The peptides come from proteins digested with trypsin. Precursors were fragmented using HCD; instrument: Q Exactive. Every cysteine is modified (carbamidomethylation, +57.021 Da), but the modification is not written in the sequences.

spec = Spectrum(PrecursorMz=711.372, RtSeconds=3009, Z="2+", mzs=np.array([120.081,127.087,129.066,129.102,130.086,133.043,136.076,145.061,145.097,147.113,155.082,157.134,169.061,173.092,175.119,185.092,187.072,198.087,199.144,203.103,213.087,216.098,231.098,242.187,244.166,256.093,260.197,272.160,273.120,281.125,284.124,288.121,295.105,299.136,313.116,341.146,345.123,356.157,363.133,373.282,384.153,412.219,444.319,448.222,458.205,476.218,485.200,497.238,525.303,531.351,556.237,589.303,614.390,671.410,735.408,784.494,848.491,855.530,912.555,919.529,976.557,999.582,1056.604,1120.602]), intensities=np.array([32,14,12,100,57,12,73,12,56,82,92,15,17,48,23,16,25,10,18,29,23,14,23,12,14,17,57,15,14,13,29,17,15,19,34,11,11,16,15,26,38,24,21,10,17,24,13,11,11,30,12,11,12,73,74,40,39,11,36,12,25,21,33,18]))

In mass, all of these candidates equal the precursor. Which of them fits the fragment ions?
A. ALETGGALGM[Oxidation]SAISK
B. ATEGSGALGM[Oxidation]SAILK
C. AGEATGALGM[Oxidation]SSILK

ATEGSGALGM[Oxidation]SAILK, option B. The number of matched b and y ions is 1 for A, 11 for B and 4 for C.

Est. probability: 0.99
Fragment annotation: 129.066 GA internal; 129.102 y1-H2O; 130.086 y1-NH3; 145.061 GS internal; 145.097 a2; 147.113 y1; 155.082 b2-H2O; 169.061 EG-H2O internal; 173.092 b2; 187.072 EG internal; 198.087 SGA-H2O internal; 203.103 TE-CO internal; 213.087 TE-H2O internal; 216.098 SGA internal; 231.098 TE internal; 242.187 y2-H2O; 260.197 y2; 272.160 SAI internal; 273.120 GSGA internal; 284.124 b3-H2O; 288.121 TEG internal; 341.146 b4-H2O; 363.133 GM[Oxidation]SA internal; 373.282 y3; 444.319 y4; 485.200 b6-H2O; 531.351 y5; 556.237 b7-H2O; 614.390 y6-CH4SO; 671.410 y7-CH4SO; 735.408 y7; 784.494 y8-CH4SO; 848.491 y8; 855.530 y9-CH4SO; 912.555 y10-CH4SO; 919.529 y9; 976.557 y10; 999.582 y11-CH4SO; 1056.604 y12-CH4SO; 1120.602 y12